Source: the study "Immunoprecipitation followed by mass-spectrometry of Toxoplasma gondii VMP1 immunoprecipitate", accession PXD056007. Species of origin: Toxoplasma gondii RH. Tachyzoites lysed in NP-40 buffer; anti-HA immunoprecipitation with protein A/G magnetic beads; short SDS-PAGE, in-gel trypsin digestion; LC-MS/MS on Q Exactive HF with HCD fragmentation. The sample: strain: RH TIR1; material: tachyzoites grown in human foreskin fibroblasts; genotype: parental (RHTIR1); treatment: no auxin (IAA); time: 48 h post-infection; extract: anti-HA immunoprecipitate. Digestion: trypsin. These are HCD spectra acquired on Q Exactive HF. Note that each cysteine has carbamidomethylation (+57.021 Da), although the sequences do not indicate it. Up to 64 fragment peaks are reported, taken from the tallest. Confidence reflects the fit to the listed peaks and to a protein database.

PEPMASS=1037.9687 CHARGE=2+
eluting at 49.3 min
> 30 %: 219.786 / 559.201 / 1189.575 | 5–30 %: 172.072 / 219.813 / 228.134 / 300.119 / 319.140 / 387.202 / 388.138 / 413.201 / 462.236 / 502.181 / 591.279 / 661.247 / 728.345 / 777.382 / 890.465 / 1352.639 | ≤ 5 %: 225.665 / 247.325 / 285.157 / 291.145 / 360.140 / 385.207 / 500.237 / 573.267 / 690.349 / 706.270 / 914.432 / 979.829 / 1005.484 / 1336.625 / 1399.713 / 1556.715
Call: CMINGFYPSDISVEWEK
Certainty: very high, 99%
Modifications: only the fixed ones; Monoisotopic mass: 2073.9176 Da; Error: +2.5 ppm; Bond coverage: 9 of 16; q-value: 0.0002; Termini: one end was not made by the enzyme
Peak identities: 172.072 = internal-NG, 228.134 = internal-IN, 285.157 = internal-ING, 300.119 = internal-PSD, 319.140 = internal-NGF, 413.201 = internal-PSDI, 462.236 = y3, 500.237 = internal-PSDIS, 502.181 = b4-NH3, 559.201 = b5-NH3, 573.267 = y4-H2O, 591.279 = y4, 690.349 = y5, 706.270 = b6-NH3, 777.382 = y6, 890.465 = y7, 1005.484 = y8, 1189.575 = y10, 1352.639 = y11, 1556.715 = y13